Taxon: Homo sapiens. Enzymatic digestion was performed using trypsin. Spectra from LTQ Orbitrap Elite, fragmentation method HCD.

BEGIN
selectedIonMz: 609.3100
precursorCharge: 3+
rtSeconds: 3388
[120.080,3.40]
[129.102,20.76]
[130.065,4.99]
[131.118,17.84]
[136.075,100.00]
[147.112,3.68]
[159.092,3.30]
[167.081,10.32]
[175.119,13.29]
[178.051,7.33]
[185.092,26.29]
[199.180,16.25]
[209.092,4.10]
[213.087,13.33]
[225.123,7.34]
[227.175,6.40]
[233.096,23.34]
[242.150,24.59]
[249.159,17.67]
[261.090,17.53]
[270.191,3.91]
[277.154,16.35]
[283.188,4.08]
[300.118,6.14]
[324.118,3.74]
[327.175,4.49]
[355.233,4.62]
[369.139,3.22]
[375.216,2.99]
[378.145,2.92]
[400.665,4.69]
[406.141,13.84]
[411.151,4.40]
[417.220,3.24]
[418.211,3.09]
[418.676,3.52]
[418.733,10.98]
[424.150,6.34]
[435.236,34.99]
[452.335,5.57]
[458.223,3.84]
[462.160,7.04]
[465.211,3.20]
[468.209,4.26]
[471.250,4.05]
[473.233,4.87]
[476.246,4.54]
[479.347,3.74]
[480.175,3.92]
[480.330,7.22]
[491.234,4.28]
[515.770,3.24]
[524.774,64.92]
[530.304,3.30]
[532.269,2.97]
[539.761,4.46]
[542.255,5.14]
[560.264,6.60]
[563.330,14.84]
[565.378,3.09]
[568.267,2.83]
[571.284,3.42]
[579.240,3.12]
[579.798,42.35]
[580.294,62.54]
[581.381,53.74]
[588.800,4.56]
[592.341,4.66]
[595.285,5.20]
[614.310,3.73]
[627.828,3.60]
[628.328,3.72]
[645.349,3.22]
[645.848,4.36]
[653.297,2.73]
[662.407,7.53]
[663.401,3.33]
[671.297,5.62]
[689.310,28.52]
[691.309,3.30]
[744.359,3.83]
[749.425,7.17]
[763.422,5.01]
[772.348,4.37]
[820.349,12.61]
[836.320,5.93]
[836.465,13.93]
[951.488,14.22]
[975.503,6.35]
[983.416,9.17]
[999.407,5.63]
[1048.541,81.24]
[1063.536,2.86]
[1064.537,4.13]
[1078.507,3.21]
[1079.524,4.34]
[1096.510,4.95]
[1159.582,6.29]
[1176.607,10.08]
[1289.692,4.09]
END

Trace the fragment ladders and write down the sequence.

The precursor appears at m/z 609.3100 with charge 3+; its neutral mass is 1824.908 Da.

We read the y series from the C-terminus, starting from water plus a proton (19.018):
y1 175.119: +156.101 = R
y3 435.236: +260.117 = a gap (could be L/I + M(+15.99), or P + Y, in either order)
y4 563.330: +128.094 = K
y5 662.407: +99.077 = V
y6 749.425: +87.018 = S
y7 836.465: +87.040 = S
y8 951.488: +115.023 = D
y9 1048.541: +97.053 = P
y10 1176.607: +128.066 = Q
y11 1289.692: +113.085 = L/I
From the last y ion to the intact peptide (MH+): 536.22 = a gap that this step does not resolve

b series, read from the N-terminus, starting from a proton (1.007):
b2 261.090: +260.083 = a gap (could be E + M, in either order)
b3 424.150: +163.060 = Y

Between the cleavages of b 424.150 and y 1289.692, by the precursor mass: 113.08 = L/I

Combined: {260.083}YLLQPDSSVK{260.117}R. These steps give only the mass of each gap. Leu and Ile weigh the same, so both are written L.

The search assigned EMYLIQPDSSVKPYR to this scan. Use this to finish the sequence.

The gap of 260.083 is EM, calculated 260.083.
The gap of 260.117 is PY, calculated 260.116.
Total: 1824.908 Da calculated, 1824.908 Da from the precursor.

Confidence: near certain, 99%
Ions assigned: imm Y at 136.075 | y1 at 175.119 | internal PD-CO at 185.092 | internal LI-CO at 199.180 | internal PD at 213.087 | internal LI at 227.175 | a2 at 233.096 | internal IQ at 242.150 | internal YL-CO at 249.159 | b2 at 261.090 | internal YL at 277.154 | internal PDS at 300.118 | internal LIQ at 355.233 | y6++ at 375.216 | b3-H2O at 406.141 | y3-NH3 at 418.211 | y7++ at 418.733 | b3 at 424.150 | y3 at 435.236 | y8++ at 476.246 | y9-H2O++ at 515.770 | y9++ at 524.774 | y4 at 563.330 | y10-H2O++ at 579.798 | y10-NH3++ at 580.294 | y10++ at 588.800 | internal PDSSVK at 614.310 | y11++ at 645.349 | y11++ isotope at 645.848 | y5 at 662.407 | y6 at 749.425 | y7 at 836.465 | y8 at 951.488 | y9 at 1048.541 | y10-NH3 at 1159.582 | y10 at 1176.607 | y11 at 1289.692